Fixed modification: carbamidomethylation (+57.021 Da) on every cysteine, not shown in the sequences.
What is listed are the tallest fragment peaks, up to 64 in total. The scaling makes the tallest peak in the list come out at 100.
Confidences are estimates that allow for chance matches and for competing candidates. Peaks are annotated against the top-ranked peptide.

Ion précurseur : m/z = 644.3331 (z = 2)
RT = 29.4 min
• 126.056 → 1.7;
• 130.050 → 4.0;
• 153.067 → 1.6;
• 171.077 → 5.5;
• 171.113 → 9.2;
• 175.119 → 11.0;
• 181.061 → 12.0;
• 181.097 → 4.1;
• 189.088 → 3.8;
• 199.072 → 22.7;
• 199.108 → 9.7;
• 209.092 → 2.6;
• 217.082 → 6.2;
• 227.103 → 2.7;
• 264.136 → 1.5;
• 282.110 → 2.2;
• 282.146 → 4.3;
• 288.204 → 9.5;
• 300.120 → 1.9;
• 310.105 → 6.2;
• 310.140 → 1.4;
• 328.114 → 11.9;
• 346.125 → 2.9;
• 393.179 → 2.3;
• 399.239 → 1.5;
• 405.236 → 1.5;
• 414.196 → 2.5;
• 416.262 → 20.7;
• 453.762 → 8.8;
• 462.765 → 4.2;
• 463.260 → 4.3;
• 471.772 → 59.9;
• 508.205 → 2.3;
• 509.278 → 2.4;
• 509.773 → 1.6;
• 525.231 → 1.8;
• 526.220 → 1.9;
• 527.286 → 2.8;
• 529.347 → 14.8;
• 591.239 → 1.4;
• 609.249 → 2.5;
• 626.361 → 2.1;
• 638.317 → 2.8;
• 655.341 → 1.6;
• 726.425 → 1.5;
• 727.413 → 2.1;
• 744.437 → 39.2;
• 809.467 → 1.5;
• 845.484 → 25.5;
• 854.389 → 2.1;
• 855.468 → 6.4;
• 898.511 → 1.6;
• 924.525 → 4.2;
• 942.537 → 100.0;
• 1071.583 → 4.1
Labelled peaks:
mz,ion
175.119,y1 +R
288.204,y2 +I
416.262,y3 +Q
529.347,y4 +I
744.437,y6 +TN
845.484,y7 +T
942.537,y8 +P
471.772,y8++
1071.583,y9 +E
217.082,b2 +ES
346.125,b3 +E
399.239,y3-NH3
626.361,y5-NH3
726.425,y6-H2O
727.413,y6-NH3
924.525,y8-H2O
462.765,y8-H2O++
463.260,y8-NH3++
527.286,y9-H2O++
199.072,b2-H2O
328.114,b3-H2O
526.220,b5-H2O
854.389,b8-H2O
189.088,a2
171.113,int(PT-CO)
181.097,int(PT-H2O)
199.108,int(PT)
209.092,int(EP-H2O)
227.103,int(EP)
414.196,int(PTTN)
655.341,int(PTTNIQ)
Candidates:
  ESEPTTNIQIR (confidence 99%)
Modifications: none | Formula: C53H90N16O21 | Mass error: +3.9 ppm | Share of listed intensity explained: 83% | Cleavages seen: 8 of 10 | Protein: NSFL1 cofactor p47 (NSFL1C, Q9UNZ2) | Location: 291-301 | Observed mass: 1286.652 Da | Residues the ladder does not order: E1-S2, T6-N7

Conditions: The analysed material came from Homo sapiens. MS2 fragmentation method: HCD.